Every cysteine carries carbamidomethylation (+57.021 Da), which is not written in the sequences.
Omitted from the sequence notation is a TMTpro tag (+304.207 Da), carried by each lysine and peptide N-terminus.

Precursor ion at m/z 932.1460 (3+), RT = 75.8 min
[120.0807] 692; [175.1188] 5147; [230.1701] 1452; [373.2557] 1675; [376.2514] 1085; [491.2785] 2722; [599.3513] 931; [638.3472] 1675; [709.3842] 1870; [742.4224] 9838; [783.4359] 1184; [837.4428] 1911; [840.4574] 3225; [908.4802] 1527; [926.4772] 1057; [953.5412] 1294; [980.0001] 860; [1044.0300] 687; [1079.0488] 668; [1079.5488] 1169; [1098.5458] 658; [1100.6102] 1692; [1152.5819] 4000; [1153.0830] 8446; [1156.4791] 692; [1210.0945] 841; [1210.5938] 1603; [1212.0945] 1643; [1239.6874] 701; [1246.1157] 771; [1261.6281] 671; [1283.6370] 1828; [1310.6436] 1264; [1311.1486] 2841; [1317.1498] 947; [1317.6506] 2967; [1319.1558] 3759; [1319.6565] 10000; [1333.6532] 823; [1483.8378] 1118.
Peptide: ADFAQACQDAGVRFIGPSPEVVR, probability 0.99
Modifications: only the fixed ones; Molecular formula: C116[13C]7H193N33[15N]2O37S; Precursor error: -1.1 ppm; Share of listed intensity explained: 65%
Marked peaks: 120.0807 immonium F; 175.1188 y1; 373.2557 y3; 376.2514 b1; 491.2785 b2; 599.3513 y5; 638.3472 b3; 709.3842 b4; 742.4224 y14²⁺; 783.4359 y7; 837.4428 b5; 840.4574 y8; 908.4802 b6; 926.4772 p-NH3³⁺; 953.5412 y9; 1079.0488 y20²⁺; 1079.5488 y20²⁺+i; 1098.5458 b18²⁺; 1100.6102 y10; 1152.5819 y21²⁺; 1153.0830 y21²⁺+i; 1210.0945 y22²⁺; 1210.5938 y22²⁺+i; 1239.6874 y11-NH3; 1483.8378 y14

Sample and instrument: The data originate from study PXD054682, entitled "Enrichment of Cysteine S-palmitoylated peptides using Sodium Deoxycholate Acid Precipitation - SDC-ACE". Organisms in this study: Acyrthosiphon pisum and Mus musculus. The study introduces SDC-ACE, an enrichment method for S-palmitoylated peptides based on their co-precipitation with sodium deoxycholate under acidic conditions. It is applied to mouse brain, to six mouse tissues compared by TMTpro labelling, and to brains of diabetic db/db mice versus wild type. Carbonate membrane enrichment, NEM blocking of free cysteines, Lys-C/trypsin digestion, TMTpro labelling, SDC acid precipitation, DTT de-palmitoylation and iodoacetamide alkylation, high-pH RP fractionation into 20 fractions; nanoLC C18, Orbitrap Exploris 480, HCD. Recorded for this sample: material: tissue membrane protein fraction (pooled TMT mix of six tissues); tmt channels: kidney, heart, brain, liver, brown adipose tissue, white adipose tissue (2 replicates each), tissue mixture; extract: SDC-ACE enriched de-palmitoylated peptides; method: TMTpro labelling, high pH RP fractionation, Orbitrap Exploris 480, HCD; fraction: high pH fraction 04. Proteins were cut into peptides with trypsin. MS/MS fragmentation: HCD.